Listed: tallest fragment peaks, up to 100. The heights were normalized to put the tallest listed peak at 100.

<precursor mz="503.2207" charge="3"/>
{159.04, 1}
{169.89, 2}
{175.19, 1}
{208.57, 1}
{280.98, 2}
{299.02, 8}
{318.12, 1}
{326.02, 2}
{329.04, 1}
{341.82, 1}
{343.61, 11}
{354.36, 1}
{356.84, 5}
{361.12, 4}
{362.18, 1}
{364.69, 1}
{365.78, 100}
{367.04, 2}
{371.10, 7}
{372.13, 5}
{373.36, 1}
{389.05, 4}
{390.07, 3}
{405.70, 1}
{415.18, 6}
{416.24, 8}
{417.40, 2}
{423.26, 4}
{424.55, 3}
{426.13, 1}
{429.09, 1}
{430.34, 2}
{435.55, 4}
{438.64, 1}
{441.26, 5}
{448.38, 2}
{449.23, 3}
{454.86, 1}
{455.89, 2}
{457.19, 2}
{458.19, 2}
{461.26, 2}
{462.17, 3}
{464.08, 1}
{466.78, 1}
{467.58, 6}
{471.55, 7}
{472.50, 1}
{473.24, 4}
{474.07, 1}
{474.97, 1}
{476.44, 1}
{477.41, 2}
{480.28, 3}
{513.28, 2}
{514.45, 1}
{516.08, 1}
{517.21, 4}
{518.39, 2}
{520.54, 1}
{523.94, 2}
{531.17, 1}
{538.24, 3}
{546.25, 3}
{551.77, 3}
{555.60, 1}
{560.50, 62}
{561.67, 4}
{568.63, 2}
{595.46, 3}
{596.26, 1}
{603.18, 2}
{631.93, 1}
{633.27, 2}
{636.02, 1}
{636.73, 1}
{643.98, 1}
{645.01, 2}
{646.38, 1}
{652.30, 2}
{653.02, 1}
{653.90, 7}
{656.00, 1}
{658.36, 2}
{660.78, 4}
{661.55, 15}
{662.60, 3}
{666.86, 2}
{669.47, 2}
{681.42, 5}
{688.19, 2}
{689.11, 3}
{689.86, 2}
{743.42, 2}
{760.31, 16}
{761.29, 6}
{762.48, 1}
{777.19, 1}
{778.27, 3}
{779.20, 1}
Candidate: WW(ox)C(cam)NDGRTPGSR
Conf.: more likely than not
Also possible: W(ox)WC(cam)NDGRTPGSR [less likely]
Organism: Gallus gallus | Measured neutral mass: 1506.640 Da
Labelled peaks, assuming the first: 361.12 [a2], 365.78 [y7(2+)], 371.10 [b2-H2O], 389.05 [b2], 416.24 [y4], 417.40 [y4+i], 423.26 [y8(2+)], 480.28 [y9(2+)], 517.21 [y5], 560.50 [y10(2+)], 661.55 [y11(2+)], 760.31 [b5-H2O], 778.27 [b5], 779.20 [b5+i]

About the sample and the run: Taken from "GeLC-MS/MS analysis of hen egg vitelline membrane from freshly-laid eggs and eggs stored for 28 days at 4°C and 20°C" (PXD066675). Sample organism: Gallus gallus. Sample conditions: strain: Lohmann Tradition laying hens; material: egg vitelline membrane; time: 0 days (freshly laid); treatment: none (freshly laid). Peptides were generated by digestion with trypsin. Data were collected on LTQ Orbitrap Velos. Fragment m/z values are accurate only to about 0.5.